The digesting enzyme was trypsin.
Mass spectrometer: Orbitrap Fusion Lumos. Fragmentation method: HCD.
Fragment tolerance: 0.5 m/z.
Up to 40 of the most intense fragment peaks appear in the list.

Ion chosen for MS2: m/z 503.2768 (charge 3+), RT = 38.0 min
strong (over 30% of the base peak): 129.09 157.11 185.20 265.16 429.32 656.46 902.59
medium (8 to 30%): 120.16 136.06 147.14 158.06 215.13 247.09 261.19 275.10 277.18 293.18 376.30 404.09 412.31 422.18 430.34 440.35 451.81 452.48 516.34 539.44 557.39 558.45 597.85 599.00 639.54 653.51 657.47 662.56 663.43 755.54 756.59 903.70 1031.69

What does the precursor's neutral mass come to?
It is 1506.809 Da, since (m/z − 1.00728) × 3 gives that value.

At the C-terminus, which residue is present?
It is lysine (K).

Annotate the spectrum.
147.14,y1+ +K
261.19,y2+ +N
429.32,y4+ +PA
215.13,y4++
557.39,y5+ +K
656.46,y6+ +V
755.54,y7+ +V
902.59,y8+ +F
451.81,y8++
1031.69,y9+ +E
516.34,y9++
597.85,y10++ +Y
662.56,y11++ +E
185.20,b2+ +AL
129.09,y1-H2O+
412.31,y4-NH3+
539.44,y5-H2O+
653.51,y11-H2O++
157.11,a2+
120.16,imm. F
136.06,imm. Y
430.34,y4+ 13C
558.45,y5+ 13C
657.47,y6+ 13C
756.59,y7+ 13C
903.70,y8+ 13C

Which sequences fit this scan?
ALEYEFVVKPANK
Certainty: secure, 99%